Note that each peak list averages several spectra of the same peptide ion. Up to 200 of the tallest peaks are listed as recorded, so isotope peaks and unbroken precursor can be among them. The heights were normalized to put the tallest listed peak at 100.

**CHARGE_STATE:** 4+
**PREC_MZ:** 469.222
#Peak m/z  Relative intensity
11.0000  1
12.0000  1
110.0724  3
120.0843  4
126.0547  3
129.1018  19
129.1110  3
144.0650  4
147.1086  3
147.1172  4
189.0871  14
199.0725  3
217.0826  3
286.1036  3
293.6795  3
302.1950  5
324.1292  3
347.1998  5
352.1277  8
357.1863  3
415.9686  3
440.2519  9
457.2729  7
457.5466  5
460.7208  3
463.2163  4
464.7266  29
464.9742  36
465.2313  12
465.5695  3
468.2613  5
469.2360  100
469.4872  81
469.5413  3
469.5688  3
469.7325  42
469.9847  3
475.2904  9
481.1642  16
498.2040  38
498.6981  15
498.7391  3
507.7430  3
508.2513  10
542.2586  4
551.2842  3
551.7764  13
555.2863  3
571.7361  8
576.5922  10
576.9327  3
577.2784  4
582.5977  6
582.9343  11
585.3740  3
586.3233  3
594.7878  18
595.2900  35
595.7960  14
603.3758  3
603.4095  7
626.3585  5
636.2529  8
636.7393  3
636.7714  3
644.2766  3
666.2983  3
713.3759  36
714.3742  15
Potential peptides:
1) [Acetyl]-GDHEARGDDFEKKAEK | 0.99
Chemical formula: C78H120N24O30; Monoisotopic mass: 1872.8602 Da; Cleavages seen: 9 of 15; Stretches of unproven order: G1-H3, A5-G7, A14-E15
Annotation: imm(H) at 110.0724 | imm(F) at 120.0843 | y1-18 at 129.1018 | imm(R) at 129.1110 | y1 at 147.1086 | y5-17^2 at 293.6795 | y5^2 at 302.1950 | a3 at 324.1292 | y3 at 347.1998 | b3 at 352.1277 | EAR internal at 357.1863 | y7^2 at 440.2519 | y4-18 at 457.2729 | precursor-18^4 at 464.7266 | precursor-17^4 at 464.9742 | precursor-17^4 isotope at 465.2313 | y4 at 475.2904 | b4 at 481.1642 | b9^2 at 498.2040 | b9^2 isotope at 498.6981 | y13^3 at 508.2513 | y9^2 at 555.2863 | b10^2 at 571.7361 | b15^3 at 576.5922 | b15^3 isotope at 576.9327 | y5-18 at 585.3740 | y5 at 603.3758 | b11^2 at 636.2529

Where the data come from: Sample from Zea mays. Fragmented using CID.